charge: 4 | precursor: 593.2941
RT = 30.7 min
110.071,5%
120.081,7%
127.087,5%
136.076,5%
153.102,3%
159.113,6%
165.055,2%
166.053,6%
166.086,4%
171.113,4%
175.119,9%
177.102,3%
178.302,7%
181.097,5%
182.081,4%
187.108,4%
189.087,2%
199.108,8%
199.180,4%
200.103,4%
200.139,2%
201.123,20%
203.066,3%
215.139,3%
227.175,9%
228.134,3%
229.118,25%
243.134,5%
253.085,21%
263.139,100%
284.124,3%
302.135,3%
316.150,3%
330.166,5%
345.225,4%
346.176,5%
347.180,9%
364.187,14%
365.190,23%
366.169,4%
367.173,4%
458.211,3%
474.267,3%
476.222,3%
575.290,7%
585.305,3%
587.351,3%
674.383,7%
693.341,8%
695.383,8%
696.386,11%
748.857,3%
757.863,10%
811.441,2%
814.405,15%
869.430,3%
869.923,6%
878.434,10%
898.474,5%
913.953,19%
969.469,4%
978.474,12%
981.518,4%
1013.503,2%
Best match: VSDLEAQLESERDSHSIEVAR 99%
Modified residues: none
Chemical formula: C97H160N30O39
Calculated monoisotopic mass: 2369.1459 Da
Matched intensity: 31%
Bond coverage: 17 of 20
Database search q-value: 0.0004
Order taken from the database: V1-S2, S10-E11, V19-A20
Labelled peaks: 913.953 = y(16)^2 | 814.405 = y(14)^2 | 978.474 = y(17)^2 | 757.863 = y(13)^2 | 878.434 = y(15)^2 | 175.119 = y(1) | 693.341 = y(12)^2 | 674.383 = y(6) | 869.923 = y(15)-NH3^2 | 159.113 = a(2) | 330.166 = int. LES | 110.071 = immonium H | 898.474 = y(8) | 345.225 = y(3) | 187.108 = b(2) | 969.469 = y(17)-H2O^2 | 302.135 = b(3) | 284.124 = b(3)-H2O | 585.305 = y(10)^2 | 869.430 = y(15)-H2O^2 | 587.351 = y(5) | 316.150 = int. SDL | 474.267 = y(4) | 748.857 = y(13)-H2O^2 | 811.441 = y(7) | 1013.503 = y(9)

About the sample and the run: Sample from Scylla paramamosain. The digesting enzyme was trypsin. Tandem mass spectra were obtained on Orbitrap Fusion Lumos by means of HCD fragmentation.